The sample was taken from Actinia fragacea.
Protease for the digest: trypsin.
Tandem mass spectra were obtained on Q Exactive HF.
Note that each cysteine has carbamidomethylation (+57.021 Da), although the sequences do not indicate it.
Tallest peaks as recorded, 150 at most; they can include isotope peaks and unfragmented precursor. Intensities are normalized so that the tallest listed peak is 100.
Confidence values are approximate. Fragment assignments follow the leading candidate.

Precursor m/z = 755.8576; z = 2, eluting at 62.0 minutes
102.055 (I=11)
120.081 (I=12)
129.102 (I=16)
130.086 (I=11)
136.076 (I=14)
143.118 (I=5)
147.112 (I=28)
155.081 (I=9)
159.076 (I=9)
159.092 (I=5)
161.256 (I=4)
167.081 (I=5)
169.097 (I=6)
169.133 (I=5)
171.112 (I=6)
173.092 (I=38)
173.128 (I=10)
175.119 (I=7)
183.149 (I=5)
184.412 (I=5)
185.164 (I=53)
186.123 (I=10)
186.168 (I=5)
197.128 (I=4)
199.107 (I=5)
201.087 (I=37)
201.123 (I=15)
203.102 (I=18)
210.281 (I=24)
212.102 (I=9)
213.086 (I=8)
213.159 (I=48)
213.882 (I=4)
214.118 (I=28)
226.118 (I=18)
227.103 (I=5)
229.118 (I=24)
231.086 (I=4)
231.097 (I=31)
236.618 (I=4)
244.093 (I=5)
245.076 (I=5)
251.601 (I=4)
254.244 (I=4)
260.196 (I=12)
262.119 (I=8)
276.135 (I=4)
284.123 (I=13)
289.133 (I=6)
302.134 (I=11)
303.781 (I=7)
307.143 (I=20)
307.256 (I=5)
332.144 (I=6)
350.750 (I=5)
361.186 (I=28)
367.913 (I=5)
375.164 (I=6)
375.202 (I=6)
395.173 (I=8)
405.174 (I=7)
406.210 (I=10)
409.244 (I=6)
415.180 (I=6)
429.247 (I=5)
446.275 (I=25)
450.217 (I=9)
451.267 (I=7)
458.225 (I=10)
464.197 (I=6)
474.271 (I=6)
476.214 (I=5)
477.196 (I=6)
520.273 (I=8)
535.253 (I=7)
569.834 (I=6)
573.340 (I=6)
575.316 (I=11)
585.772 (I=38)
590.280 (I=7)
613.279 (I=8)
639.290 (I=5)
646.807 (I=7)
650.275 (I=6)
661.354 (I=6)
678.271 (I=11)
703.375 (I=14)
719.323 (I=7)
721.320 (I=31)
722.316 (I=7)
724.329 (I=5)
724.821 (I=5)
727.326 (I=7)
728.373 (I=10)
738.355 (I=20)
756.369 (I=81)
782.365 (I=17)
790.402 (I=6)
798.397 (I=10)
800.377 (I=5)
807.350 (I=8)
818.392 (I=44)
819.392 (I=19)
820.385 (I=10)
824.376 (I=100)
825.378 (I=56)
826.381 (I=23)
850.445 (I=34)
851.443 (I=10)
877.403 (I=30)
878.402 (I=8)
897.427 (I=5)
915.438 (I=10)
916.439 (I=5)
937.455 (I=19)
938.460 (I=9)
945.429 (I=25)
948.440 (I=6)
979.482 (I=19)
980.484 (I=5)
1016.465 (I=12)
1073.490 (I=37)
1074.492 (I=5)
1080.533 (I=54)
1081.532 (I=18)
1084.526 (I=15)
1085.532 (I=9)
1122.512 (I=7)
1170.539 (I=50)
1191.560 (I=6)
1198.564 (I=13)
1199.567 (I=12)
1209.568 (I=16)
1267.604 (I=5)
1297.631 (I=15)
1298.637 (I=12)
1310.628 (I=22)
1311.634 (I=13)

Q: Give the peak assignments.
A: y1 = 147.112 | y2 = 260.196 | y3 = 446.275 | y4 = 575.316 | y5 = 703.375 | y6 = 850.445 | y7 = 979.482 | y8 = 1080.533 | y9 = 1209.568 | y10 = 1310.628 | b2 = 201.087 | b3 = 302.134 | y1-H2O = 129.102 | y1-NH3 = 130.086 | y3-NH3 = 429.247 | y9-H2O = 1191.560 | y10-H2O^2 = 646.807 | b3-H2O = 284.123 | a2 = 173.092 | internal TET = 332.144 | internal EFQ = 405.174 | imm. E = 102.055 | imm. F = 120.081 | imm. W = 159.092 | y6+i = 851.443 | y7+i = 980.484 | y8+i = 1081.532 | y10+i = 1311.634

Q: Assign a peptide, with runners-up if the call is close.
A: AETETEFQEWLK [99%]
Likely also present: IDLPGAYSEDYIR (2+), giving y1 = 175.119 | b2 = 229.118 | y3 = 451.267 | y6 = 782.365 | y7 = 945.429 | y8 = 1016.465 | y9 = 1073.490 | y10 = 1170.539